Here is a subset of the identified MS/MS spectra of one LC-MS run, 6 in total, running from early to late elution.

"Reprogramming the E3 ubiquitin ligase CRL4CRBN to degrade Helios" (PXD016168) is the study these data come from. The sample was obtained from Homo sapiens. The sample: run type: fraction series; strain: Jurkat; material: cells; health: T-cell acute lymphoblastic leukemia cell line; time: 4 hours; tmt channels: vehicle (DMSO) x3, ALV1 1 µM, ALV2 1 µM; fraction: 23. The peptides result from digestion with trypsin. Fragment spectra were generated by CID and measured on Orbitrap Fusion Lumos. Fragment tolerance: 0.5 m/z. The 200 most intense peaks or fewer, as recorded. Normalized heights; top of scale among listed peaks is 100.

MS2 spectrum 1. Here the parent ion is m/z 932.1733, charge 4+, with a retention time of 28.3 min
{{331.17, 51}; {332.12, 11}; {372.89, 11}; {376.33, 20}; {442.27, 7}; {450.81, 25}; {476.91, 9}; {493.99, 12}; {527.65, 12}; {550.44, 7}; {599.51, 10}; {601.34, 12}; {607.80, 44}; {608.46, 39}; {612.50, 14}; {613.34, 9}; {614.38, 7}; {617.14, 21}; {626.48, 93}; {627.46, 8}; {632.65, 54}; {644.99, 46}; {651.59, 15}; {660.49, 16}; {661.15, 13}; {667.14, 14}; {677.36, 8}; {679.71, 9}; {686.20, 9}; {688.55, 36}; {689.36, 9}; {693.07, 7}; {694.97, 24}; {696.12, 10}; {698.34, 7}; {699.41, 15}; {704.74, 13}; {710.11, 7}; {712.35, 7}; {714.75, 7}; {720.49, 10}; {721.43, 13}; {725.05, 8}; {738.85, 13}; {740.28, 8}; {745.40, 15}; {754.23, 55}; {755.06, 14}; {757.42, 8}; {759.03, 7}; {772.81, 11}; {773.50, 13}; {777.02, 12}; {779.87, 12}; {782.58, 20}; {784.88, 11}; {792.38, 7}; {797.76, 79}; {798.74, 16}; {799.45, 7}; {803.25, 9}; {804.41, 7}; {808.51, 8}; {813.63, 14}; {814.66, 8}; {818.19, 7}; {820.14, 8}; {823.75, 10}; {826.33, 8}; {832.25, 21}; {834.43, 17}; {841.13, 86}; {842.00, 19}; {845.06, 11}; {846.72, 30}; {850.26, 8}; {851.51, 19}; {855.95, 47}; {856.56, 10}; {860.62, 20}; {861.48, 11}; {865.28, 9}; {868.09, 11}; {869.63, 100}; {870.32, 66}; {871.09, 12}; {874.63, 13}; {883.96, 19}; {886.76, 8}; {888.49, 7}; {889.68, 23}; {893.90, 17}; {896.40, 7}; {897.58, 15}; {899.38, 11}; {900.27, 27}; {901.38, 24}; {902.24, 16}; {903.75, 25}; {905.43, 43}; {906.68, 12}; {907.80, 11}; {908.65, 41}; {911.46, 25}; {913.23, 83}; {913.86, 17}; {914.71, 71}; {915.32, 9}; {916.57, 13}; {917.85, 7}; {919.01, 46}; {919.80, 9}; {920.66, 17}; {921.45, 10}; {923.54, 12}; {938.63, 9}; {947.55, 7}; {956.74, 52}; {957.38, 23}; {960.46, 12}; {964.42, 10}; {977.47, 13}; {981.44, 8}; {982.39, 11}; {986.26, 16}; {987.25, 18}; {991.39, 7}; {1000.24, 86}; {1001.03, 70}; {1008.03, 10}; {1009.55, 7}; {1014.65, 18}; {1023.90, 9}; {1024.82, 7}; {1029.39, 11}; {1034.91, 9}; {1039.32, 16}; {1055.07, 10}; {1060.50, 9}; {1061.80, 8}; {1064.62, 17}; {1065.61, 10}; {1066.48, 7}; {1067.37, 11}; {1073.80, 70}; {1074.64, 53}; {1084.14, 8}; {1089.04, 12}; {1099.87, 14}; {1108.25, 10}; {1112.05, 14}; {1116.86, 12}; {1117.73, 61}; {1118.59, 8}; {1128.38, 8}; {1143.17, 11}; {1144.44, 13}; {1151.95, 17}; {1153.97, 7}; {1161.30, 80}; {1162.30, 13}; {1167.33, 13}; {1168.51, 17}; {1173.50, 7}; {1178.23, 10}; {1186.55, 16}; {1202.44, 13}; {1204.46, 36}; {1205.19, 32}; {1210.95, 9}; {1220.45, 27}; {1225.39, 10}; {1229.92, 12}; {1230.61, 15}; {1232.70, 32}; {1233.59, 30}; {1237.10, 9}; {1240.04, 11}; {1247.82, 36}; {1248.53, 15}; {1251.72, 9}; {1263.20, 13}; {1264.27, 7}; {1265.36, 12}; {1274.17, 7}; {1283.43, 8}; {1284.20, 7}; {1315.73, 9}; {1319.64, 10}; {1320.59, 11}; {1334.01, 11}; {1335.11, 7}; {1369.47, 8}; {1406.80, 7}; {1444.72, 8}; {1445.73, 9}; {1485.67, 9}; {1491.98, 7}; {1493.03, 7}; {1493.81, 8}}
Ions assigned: y1 (376.33); y3 (550.44); y10++ (644.99); y11++ (688.55); y14++ (841.13); y15++ (869.63); y16++ (913.23); y17++ (956.74); y18++ (1000.24); y19++ (1073.80); y22++ (1204.46); y23++ (1247.82); y24+++ (855.95); b1 (331.17); b5 (699.41); b8 (1060.50); b10 (1232.70); b11 (1319.64); b12 (1406.80); b13 (1493.81); b24++ (1263.20); b10 13C (1233.59)
Shortlist:
1) (tmt)-TPPSSNSC(cam)TASSSSFSSSGSSMSSSQNQHGSSK(tmt) | secure, 99%
Modifications: a TMT 6/10/11-plex tag on the N-terminus, carbamidomethylation on C8 and a TMT 6/10/11-plex tag on K33 | Elemental formula: C141[13C]8H239N43[15N]2O62S2

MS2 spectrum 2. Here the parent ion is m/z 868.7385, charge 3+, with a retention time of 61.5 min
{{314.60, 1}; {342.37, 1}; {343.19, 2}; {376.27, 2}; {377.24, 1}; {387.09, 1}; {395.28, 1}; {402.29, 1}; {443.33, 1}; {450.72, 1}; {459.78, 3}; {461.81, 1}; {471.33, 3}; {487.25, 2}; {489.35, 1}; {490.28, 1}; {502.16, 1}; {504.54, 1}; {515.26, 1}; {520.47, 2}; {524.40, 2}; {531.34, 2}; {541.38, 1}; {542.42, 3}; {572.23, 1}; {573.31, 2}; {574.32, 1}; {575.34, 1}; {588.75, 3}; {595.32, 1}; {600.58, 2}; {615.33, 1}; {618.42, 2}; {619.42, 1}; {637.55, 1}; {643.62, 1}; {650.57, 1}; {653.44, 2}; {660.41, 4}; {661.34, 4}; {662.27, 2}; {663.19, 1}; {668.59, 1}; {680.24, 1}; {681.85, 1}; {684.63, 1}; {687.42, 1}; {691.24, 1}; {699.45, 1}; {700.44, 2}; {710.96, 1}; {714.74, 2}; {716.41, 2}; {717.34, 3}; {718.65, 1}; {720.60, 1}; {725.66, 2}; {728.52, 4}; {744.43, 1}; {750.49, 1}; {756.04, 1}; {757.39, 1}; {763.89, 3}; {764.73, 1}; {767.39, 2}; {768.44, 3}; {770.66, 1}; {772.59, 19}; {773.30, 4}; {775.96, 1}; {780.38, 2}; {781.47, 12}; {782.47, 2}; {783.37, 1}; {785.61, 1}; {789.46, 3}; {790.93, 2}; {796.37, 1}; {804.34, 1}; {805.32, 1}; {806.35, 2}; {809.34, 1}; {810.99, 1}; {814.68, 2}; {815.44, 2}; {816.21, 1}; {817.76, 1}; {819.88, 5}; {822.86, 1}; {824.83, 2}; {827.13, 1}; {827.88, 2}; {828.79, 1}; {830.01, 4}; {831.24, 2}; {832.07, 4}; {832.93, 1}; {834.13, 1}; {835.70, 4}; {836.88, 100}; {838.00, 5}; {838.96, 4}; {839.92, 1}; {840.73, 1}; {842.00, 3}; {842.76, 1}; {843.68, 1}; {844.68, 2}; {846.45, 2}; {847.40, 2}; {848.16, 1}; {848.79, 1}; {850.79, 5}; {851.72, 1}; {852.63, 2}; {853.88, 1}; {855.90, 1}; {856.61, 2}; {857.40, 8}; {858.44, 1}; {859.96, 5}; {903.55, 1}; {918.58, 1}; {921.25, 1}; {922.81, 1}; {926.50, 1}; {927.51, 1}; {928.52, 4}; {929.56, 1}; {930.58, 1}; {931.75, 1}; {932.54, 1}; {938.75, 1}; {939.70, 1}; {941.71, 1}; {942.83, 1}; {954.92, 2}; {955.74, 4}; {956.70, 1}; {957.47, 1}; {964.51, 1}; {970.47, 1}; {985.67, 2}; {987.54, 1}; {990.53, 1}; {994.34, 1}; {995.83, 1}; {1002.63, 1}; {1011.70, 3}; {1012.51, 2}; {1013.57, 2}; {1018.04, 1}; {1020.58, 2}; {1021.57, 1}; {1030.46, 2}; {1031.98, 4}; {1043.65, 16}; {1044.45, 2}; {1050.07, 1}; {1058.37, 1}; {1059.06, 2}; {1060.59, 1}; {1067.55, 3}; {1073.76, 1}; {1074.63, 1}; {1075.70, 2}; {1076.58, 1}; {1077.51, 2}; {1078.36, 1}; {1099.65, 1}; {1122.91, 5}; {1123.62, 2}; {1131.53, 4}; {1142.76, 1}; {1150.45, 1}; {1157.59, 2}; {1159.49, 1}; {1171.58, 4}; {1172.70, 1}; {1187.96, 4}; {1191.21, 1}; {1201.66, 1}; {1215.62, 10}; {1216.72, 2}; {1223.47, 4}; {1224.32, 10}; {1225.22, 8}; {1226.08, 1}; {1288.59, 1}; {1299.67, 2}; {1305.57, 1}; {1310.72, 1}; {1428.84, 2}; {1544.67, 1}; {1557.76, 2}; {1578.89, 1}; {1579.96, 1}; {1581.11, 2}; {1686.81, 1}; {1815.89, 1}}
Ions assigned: y5 (660.41); y6 (789.46); y7++ (459.78); y9++ (588.75); y11++ (717.34); y12++ (781.47); y16++ (1031.98); y17++ (1067.55); y18++ (1131.53); b2 (471.33); b3 (542.42); b4 (728.52); b5 (857.40); b6 (928.52); b7 (1043.65); b8 (1171.58); b18++ (1215.62); y12-H2O++ (772.59); y13-H2O++ (830.01); b5 13C (858.44); b6 13C (929.56); b7 13C (1044.45); b8 13C (1172.70)
Shortlist:
1) (tmt)-LQAWEADQQEEEEEEEARR | secure, 99%
Modifications: a TMT 6/10/11-plex tag on the N-terminus | Elemental formula: C105[13C]4H167N30[15N]O43

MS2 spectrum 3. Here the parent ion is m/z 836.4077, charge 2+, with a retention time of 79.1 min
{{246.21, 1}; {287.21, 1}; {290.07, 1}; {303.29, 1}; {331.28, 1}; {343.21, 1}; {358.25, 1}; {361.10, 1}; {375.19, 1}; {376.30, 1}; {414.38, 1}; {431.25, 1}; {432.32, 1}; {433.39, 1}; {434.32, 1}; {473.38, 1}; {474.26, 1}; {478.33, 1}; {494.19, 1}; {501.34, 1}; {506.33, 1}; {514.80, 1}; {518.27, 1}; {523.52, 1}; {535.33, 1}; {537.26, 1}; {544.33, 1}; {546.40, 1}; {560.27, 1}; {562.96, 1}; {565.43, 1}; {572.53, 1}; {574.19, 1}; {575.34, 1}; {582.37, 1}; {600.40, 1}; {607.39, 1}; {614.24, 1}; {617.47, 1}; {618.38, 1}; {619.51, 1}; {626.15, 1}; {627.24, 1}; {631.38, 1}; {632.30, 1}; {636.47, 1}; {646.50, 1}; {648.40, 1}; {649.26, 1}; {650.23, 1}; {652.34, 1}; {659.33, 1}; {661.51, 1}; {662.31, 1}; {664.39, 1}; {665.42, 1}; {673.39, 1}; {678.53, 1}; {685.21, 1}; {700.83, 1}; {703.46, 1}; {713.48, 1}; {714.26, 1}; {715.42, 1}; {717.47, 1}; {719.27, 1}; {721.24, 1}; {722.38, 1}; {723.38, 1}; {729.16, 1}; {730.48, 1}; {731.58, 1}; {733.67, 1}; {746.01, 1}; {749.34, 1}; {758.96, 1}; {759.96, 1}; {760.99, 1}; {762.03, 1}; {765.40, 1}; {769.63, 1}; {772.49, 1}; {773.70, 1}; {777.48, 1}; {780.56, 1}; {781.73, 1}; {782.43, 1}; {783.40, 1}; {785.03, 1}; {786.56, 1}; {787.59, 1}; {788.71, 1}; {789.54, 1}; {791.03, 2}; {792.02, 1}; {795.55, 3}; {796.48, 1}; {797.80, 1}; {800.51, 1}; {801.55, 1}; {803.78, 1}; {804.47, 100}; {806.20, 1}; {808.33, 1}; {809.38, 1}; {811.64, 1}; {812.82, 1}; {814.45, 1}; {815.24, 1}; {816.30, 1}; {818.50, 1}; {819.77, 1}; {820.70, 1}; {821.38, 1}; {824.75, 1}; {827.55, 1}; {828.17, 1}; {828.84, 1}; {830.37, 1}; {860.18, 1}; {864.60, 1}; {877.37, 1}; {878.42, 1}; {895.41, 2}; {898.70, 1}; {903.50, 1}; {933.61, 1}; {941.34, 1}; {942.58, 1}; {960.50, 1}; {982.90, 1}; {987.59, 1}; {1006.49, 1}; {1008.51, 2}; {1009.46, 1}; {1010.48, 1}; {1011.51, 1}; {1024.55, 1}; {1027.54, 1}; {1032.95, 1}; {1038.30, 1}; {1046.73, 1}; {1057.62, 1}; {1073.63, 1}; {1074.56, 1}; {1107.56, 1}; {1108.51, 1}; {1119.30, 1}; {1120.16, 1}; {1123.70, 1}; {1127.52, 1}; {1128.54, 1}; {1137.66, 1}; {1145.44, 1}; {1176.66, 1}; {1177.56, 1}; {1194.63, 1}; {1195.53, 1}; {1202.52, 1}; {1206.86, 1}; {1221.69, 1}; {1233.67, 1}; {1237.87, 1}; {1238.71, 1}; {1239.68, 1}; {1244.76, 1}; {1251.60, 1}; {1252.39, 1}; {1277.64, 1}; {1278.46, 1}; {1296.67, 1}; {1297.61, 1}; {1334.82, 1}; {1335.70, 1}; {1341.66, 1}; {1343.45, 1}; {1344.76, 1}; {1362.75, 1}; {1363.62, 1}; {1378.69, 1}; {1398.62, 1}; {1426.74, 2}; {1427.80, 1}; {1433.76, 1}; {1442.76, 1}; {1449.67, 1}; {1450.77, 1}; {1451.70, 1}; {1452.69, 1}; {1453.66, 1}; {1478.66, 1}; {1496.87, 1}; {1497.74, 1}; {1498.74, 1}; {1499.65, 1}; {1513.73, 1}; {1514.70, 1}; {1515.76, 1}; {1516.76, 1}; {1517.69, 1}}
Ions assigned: b10 (1426.74); b10 13C (1427.80)
Shortlist:
1) (tmt)-TM(ox)SVLSC(cam)IC(cam)EAR | probable, 90%
Modifications: a TMT 6/10/11-plex tag on the N-terminus, oxidation on M2, carbamidomethylation on C7 and carbamidomethylation on C9 | Elemental formula: C64[13C]4H119N18[15N]O23S3

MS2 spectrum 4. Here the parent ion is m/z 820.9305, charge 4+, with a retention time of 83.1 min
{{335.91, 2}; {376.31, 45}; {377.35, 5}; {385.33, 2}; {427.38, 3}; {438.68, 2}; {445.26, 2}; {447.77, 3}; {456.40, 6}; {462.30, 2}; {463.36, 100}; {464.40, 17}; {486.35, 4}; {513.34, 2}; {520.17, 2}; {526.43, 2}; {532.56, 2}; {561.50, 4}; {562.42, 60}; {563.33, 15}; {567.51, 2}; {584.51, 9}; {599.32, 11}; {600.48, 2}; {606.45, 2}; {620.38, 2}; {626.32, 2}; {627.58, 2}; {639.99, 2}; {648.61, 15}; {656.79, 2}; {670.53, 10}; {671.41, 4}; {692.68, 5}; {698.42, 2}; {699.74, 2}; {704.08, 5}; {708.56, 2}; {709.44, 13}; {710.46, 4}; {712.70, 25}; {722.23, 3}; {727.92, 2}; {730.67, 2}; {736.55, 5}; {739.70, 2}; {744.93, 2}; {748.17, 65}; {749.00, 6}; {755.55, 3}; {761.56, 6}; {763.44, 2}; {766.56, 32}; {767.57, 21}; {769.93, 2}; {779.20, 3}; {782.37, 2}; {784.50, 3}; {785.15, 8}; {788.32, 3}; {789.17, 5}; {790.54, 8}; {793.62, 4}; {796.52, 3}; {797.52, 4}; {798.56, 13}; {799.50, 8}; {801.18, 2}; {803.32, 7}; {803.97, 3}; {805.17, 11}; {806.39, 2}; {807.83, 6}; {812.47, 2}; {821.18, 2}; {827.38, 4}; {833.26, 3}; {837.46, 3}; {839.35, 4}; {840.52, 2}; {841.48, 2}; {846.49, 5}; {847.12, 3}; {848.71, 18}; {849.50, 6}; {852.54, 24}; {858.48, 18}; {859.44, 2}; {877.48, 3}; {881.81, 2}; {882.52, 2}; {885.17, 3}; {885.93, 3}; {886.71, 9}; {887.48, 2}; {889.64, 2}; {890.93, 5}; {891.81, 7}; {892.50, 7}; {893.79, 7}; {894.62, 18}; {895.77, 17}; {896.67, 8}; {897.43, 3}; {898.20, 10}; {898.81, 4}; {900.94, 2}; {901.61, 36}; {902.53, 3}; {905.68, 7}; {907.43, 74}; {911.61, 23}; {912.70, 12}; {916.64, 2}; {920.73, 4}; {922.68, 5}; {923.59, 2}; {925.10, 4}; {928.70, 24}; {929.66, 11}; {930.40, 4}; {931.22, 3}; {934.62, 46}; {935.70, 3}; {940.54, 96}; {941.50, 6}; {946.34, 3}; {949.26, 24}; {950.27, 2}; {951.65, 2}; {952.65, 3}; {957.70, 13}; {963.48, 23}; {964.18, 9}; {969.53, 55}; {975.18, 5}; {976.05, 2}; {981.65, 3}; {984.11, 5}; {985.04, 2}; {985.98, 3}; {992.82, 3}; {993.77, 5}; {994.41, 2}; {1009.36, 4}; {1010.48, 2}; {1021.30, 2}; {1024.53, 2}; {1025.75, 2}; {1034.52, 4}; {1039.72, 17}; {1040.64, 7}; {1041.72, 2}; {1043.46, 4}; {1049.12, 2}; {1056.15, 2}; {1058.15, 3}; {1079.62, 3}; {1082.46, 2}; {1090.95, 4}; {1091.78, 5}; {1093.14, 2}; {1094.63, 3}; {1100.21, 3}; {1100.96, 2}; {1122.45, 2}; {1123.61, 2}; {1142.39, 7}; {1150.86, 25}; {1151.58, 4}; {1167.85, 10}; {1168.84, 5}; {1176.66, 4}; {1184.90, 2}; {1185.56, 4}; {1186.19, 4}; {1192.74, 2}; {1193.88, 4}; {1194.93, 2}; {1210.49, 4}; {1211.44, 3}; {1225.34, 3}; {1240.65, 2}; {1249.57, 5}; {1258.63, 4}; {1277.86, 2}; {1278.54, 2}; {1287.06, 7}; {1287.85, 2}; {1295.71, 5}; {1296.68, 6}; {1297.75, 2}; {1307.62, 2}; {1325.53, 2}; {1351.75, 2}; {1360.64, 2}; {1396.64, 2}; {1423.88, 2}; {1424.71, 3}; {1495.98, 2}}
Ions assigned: y1 (376.31); y2 (463.36); y3 (562.42); y4 (709.44); y5 (766.56); y6 (894.62); y7 (981.65); b2 (486.35); b4 (670.53); b5 (798.56); b6 (911.61); b7 (1039.72); b8 (1167.85); b8++ (584.51); b9 (1295.71); b9++ (648.61); b10 (1423.88); b10++ (712.70); b11++ (748.17); b12++ (805.17); b13++ (848.71); b15++ (949.26); b19++ (1150.86); b3 or y9++ (599.32); y1 13C (377.35); y2 13C (464.40); y3 13C (563.33); b4 13C (671.41); y4 13C (710.46); b5 13C (799.50); b6 13C (912.70); b7 13C (1040.64); b8 13C (1168.84); b10 13C (1424.71)
Shortlist:
1) (tmt)-QQLAQIQQQQANSNSSTNTSQGFVSK(tmt) | secure, 99%
Modifications: a TMT 6/10/11-plex tag on the N-terminus and a TMT 6/10/11-plex tag on K26 | Elemental formula: C131[13C]8H228N40[15N]2O49

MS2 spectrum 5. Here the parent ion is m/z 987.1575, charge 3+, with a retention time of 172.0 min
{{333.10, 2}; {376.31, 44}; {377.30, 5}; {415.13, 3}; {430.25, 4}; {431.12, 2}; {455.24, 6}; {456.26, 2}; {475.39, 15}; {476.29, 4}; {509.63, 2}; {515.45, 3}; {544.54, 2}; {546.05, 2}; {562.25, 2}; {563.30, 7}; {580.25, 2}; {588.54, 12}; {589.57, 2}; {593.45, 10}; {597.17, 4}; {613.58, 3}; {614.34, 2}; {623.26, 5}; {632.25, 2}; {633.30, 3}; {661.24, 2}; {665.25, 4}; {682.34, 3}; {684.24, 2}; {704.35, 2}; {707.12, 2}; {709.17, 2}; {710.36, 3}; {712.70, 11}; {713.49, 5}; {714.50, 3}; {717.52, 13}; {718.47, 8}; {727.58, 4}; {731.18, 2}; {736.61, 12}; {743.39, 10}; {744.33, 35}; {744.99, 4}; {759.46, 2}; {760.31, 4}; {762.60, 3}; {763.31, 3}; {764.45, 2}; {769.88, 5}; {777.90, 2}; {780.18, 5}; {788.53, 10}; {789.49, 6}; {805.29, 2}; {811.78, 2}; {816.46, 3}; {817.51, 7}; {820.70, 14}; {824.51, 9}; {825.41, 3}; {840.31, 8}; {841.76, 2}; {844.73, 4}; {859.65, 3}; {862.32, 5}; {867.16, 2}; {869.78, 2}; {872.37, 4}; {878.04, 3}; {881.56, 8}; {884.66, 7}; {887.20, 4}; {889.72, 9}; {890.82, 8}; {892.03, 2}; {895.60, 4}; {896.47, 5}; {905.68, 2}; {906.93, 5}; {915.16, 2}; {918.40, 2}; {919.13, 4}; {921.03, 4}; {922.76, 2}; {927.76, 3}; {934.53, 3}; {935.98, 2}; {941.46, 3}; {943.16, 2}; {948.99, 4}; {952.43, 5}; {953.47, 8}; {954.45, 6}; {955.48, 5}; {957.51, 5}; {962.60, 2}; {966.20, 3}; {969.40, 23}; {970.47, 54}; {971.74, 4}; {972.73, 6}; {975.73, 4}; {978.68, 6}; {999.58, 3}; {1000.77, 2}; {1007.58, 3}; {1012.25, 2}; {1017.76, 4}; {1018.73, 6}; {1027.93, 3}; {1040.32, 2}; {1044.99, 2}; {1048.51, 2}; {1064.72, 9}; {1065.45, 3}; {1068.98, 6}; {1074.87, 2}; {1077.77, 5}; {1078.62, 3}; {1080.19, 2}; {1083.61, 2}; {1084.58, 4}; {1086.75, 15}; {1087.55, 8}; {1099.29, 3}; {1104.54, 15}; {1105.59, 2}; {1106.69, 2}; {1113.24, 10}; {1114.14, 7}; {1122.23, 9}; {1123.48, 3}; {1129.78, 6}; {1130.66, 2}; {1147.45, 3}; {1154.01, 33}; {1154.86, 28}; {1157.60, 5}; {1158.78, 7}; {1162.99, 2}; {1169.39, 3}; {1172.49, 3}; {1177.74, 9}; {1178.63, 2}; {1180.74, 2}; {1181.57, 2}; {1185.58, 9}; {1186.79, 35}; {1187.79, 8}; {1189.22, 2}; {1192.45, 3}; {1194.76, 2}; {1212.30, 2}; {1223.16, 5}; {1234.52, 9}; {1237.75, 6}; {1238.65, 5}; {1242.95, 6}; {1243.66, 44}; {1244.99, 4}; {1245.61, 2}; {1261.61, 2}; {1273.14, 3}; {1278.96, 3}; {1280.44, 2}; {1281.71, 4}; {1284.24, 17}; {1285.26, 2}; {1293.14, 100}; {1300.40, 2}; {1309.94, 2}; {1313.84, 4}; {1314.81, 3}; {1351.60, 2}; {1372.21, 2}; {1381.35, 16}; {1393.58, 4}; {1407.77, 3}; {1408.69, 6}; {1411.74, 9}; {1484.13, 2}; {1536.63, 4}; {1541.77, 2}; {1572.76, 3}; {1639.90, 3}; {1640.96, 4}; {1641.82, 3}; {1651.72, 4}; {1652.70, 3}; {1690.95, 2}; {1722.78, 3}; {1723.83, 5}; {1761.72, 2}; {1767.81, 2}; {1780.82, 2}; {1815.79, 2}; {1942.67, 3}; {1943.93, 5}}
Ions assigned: y1 (376.31); y2 (475.39); y3 (588.54); y4 (717.52); y5 (788.53); y6 (889.72); y8 (1180.74); y9 (1237.75); y11++ (712.70); b2 (430.25); b6 (824.51); b7 (895.60); b11 (1407.77); b13 (1651.72); b14 (1722.78); b18++ (1086.75); b19++ (1122.23); b20++ (1186.79); b19-H2O++ (1113.24); b20-H2O++ (1177.74); y1 13C (377.30); y2 13C (476.29); y3 13C (589.57); y4 13C (718.47); y5 13C (789.49); b6 13C (825.41); y9 13C (1238.65); b13 13C (1652.70); b14 13C (1723.83)
Shortlist:
1) (tmt)-SLSSGYASFDYEDAGYQTAELVK(tmt) | probable, 90%
Modifications: a TMT 6/10/11-plex tag on the N-terminus and a TMT 6/10/11-plex tag on K23 | Elemental formula: C127[13C]8H201N27[15N]2O45

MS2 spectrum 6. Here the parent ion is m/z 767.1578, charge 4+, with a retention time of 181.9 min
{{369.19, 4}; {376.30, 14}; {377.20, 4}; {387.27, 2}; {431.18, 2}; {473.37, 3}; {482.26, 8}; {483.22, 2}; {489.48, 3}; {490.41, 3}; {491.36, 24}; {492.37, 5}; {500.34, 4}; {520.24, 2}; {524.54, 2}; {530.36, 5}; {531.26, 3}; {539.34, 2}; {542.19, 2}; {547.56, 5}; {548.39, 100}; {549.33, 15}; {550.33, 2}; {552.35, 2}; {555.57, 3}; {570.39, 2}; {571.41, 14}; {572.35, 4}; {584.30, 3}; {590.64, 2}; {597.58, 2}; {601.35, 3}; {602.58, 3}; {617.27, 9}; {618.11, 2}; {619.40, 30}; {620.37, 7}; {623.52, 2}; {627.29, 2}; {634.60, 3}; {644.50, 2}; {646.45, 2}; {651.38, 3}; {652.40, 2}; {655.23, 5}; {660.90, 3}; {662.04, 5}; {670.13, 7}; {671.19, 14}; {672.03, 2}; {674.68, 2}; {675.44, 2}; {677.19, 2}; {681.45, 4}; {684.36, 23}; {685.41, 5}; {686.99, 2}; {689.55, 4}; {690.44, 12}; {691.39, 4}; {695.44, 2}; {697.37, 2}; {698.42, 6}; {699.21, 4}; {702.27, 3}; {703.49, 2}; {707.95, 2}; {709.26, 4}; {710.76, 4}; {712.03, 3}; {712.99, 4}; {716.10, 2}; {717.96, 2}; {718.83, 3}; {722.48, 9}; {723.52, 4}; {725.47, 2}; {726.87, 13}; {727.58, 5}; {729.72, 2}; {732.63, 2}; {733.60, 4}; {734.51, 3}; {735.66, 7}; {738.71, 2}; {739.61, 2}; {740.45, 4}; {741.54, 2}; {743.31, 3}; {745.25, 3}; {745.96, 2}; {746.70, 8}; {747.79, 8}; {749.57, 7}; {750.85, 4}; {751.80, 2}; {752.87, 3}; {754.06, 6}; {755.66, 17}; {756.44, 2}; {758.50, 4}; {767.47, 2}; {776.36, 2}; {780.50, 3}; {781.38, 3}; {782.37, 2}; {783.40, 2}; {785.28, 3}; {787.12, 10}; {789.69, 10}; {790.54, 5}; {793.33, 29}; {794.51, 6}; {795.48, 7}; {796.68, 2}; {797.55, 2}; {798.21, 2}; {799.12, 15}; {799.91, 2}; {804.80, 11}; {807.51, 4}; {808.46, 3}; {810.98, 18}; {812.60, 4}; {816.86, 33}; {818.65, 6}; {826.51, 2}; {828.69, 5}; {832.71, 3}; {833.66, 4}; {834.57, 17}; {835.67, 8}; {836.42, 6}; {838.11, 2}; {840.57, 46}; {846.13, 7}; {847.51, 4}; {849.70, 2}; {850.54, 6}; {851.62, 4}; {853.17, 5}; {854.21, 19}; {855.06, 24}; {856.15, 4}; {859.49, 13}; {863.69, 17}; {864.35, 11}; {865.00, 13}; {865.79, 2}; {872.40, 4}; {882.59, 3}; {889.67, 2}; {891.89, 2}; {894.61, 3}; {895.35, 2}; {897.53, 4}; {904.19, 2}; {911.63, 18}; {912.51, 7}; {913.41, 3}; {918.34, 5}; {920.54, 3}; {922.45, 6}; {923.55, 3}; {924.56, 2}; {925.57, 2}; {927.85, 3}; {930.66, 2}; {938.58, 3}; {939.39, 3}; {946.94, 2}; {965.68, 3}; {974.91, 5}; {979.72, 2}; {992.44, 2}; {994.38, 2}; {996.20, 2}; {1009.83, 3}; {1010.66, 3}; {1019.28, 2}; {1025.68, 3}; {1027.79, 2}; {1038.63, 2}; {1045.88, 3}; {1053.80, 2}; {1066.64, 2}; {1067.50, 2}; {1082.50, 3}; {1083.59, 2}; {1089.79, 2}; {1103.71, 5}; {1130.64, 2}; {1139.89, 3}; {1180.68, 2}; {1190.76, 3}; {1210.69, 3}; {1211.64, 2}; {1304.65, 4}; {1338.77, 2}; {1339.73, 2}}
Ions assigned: y1 (376.30); y2 (491.36); y3 (548.39); y4 (619.40); y5 (690.44); y13++ (671.19); y18++ (864.35); b5 (500.34); b6 (571.41); b7 (684.36); b9 (911.63); b10 (1025.68); b12 (1210.69); b13 (1338.77); b15++ (726.87); b16++ (755.66); b17++ (799.12); b18++ (863.69); b16-H2O++ (746.70); y1 13C (377.20); y2 13C (492.37); y3 13C (549.33); b6 13C (572.35); y4 13C (620.37); b7 13C (685.41); y5 13C (691.39); b9 13C (912.51); b12 13C (1211.64)
Shortlist:
1) (ac)-ATATIALQVNGQQGGGSEPAAAAAVVAAGDK(tmt) | secure, 99%
Modifications: acetylation on the N-terminus and a TMT 6/10/11-plex tag on K31 | Elemental formula: C127[13C]4H218N37[15N]O46